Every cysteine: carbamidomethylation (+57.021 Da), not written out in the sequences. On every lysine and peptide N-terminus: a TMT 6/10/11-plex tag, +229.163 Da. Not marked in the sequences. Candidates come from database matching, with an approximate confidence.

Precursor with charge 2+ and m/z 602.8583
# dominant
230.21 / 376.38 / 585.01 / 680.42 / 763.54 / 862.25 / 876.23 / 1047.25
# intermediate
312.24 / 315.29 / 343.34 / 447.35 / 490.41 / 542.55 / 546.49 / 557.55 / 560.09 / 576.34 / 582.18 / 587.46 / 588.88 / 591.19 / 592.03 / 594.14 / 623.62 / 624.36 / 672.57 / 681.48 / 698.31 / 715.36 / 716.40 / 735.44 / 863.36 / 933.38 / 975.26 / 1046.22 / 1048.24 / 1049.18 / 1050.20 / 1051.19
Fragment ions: 862.25 y7 | 763.54 b4 | 594.14 parent-H2O(2+) | 343.34 b1 | 490.41 b2 | 715.36 y6 | 933.38 b6 | 863.36 y7 13C | 315.29 a1 | 312.24 y3-NH3 | 735.44 a4 | 698.31 y6-NH3
Top candidate: IFLCLGPR
Certainty: near certain, 98%
Theoretical neutral mass: 1203.7001 Da
Share of listed intensity explained: 34%
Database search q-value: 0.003
Protein match: Solute carrier family 12 member 9 (SLC12A9, Q9BXP2)
Taxon: Homo sapiens
Measured neutral mass: 1203.702 Da
Order taken from the database: L3-C4, L5-G6, P7-R8

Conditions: Source organism: Homo sapiens. Conditions of this sample: run type: fraction series; material: hiPSC-derived pancreatic endocrine cells and adult pancreatic islets (mixed in TMT pool); extract: basic pH reversed-phase peptide fraction. Protease used: trypsin. Data were collected with CID fragmentation on Orbitrap Fusion. Fragment masses are of low resolution, good to about 0.5 m/z.